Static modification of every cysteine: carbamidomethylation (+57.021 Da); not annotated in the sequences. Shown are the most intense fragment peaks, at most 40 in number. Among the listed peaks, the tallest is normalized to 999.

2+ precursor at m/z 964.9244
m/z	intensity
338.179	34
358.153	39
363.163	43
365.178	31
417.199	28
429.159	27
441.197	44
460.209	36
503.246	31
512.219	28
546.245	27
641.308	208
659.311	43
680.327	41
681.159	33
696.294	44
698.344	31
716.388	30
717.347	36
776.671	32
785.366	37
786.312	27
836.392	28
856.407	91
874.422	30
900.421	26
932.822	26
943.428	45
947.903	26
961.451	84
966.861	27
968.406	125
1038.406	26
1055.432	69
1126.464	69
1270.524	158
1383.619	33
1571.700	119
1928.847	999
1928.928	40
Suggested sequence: EEVTSLGSASGSQDQDYR (99%)
Elemental formula: C77H121N23O35; Calculated mass: 1927.8395 Da; Explained intensity: 79%; Protein: IQ motif and ubiquitin-like domain-containing protein (Iqub, Q8CDK3); Residues: 76-93; Measured neutral mass: 1927.834 Da
Ions assigned:
ion	m/z
y2	338.179
int(EVTS)	417.199
b4-H2O	441.197
b5	546.245
b6-H2O	641.308
y5	696.294
b7-H2O	698.344
b8-H2O	785.366
b9-H2O	856.407
b9	874.422
y17 2+	900.421
b10-H2O	943.428
b10	961.451
y8	968.406
y9-NH3	1038.406
y9	1055.432
y10	1126.464
y12	1270.524
y13	1383.619
y15	1571.700
precursor	1928.847

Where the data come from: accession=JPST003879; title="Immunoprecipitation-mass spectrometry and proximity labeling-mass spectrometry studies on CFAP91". Sample: Mus musculus. Conditions of this sample: method: nanoLC-MS/MS, timsTOF Pro. Digestion enzyme: trypsin.